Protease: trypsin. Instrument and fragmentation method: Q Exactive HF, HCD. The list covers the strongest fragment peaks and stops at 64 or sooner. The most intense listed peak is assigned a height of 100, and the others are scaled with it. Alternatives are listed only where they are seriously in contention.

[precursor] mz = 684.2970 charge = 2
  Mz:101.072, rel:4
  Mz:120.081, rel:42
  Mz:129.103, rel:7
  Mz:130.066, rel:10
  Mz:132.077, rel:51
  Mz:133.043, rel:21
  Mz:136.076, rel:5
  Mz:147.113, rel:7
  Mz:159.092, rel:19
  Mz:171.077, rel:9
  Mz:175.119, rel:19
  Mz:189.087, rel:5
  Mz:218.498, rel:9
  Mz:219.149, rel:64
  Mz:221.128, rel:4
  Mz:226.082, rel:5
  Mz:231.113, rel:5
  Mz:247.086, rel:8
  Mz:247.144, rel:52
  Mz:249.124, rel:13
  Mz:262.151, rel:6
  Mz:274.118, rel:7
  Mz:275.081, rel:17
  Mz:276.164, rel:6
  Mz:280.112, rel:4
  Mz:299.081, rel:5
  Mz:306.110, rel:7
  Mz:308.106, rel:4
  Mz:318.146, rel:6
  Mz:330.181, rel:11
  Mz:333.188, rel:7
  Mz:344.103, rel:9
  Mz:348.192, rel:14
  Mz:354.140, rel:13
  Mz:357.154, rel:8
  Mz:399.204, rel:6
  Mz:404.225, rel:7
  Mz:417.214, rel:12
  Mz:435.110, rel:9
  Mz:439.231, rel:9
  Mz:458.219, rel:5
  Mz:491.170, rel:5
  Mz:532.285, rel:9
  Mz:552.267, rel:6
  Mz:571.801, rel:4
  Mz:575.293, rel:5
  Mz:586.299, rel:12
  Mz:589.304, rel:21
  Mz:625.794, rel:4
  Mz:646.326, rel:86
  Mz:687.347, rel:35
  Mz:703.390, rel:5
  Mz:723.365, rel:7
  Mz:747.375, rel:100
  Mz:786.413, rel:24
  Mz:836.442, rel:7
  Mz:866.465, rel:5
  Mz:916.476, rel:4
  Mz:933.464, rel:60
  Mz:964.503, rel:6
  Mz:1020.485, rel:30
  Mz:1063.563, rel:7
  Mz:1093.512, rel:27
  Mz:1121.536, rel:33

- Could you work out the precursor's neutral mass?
  The expression (m/z − 1.00728) × 2 evaluates to 1366.579 Da.

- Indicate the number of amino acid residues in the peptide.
  The peptide is 10 residues long.

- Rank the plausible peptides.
  (+57.02)-GC(+57.02)C(+57.02)FVTFYTR [0.85]; other [0.15]

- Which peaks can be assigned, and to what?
  120.08 = imm F, 133.04 = imm C(cam), 136.08 = imm Y, 175.12 = y1, 247.09 = a2, 275.08 = b2, 276.16 = y2, 330.18 = internal FVT-H2O, 348.19 = internal FVT, 435.11 = b3, 439.23 = y3, 586.30 = y4, 687.35 = y5, 786.41 = y6, 1093.51 = y8

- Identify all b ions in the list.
  b2 and b3.

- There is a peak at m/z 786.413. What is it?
  Peak m/z 786.413 -> y6: the last 6 residues (VTFYTR), charge 1+.

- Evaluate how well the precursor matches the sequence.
  From the calculated m/z, 684.2972, an error of -0.3 ppm follows.

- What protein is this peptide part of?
  CUGBP Elav-like family member 1 (CELF1, Q92879), residues 60 to 69 (other genes whose proteins hold it: 1).